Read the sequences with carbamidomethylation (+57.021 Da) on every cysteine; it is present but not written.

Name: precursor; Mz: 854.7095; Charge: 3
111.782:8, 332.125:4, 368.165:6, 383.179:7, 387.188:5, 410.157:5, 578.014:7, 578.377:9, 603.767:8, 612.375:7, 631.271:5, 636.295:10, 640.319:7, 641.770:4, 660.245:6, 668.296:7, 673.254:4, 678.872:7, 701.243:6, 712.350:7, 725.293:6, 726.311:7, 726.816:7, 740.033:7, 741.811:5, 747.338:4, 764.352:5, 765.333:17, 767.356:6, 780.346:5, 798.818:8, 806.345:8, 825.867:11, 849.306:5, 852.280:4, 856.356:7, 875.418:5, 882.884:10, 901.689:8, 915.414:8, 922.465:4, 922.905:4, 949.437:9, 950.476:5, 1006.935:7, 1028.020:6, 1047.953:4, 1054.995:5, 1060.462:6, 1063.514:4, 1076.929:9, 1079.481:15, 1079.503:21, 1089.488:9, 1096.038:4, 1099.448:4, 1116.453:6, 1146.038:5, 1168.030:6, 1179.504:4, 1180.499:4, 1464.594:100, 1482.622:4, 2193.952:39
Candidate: GFYPSDISVEWESNGQPEN(deam)NYK as its M+1 isotope
Reliability: unlikely
Other candidates: GFYPSDISVEWESN(deam)GQPEN(deam)NYK (unlikely); GFYPSDISVEWESN(deam)GQPENN(deam)YK (unlikely)
Measured neutral mass: 2561.107 Da (M+1 peak)
Peak identities for the leading candidate:
- 368.165: b3
- 383.179: y6^2
- 668.296: y5
- 725.293: y12-NH3^2
- 747.338: y6-H2O
- 765.333: y6
- 780.346: b7
- 882.884: y15-NH3^2
- 2193.952: y19

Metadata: Protein cleavage by trypsin. Note that the instrument was Q Exactive.